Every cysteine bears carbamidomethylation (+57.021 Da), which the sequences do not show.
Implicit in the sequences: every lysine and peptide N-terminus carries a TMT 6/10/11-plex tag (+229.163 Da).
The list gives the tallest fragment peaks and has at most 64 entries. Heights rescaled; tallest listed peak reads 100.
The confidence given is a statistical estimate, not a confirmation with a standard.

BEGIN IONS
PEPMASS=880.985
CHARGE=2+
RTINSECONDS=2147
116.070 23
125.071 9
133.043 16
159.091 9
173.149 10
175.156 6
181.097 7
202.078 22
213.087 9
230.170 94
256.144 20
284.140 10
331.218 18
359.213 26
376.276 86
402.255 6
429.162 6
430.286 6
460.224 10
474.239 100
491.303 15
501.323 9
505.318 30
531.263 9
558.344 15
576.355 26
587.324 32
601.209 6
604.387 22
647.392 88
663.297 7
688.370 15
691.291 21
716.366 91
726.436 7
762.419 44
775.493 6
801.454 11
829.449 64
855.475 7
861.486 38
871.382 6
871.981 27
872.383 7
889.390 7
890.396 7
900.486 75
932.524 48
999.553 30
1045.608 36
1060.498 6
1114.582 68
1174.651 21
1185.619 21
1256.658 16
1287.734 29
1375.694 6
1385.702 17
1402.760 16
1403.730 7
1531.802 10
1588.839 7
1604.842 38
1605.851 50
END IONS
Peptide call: EDLELAVDAAEK
Conf.: confident
Molecular formula: C71[13C]8H131N15[15N]2O27
Monoisotopic mass: 1759.9609 Da
Intensity explained: 73%
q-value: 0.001
Stretches of unproven order: none
Assigned peaks: 230.170 tag ion; 331.218 a(1); 359.213 b(1); 376.276 y(1); 474.239 b(2); 505.318 y(2); 558.344 y(3)-18; 576.355 y(3); 587.324 b(3); 647.392 y(4); 688.370 a(4); 716.366 b(4); 762.419 y(5); 801.454 a(5); 829.449 b(5); 861.486 y(6); 871.981 p-18(2+); 900.486 b(6); 932.524 y(7); 999.553 b(7); 1045.608 y(8); 1114.582 b(8); 1174.651 y(9); 1185.619 b(9); 1256.658 b(10); 1287.734 y(10); 1385.702 b(11); 1402.760 y(11)

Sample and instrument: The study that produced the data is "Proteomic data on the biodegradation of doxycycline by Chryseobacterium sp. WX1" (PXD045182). Source organism: Chryseobacterium sp. P567. Conditions of this sample: strain: WX1; material: cells; time: 24 h; medium: doxycycline degradation medium. Protease used: trypsin. Run on Orbitrap Exploris 480, fragmented with HCD.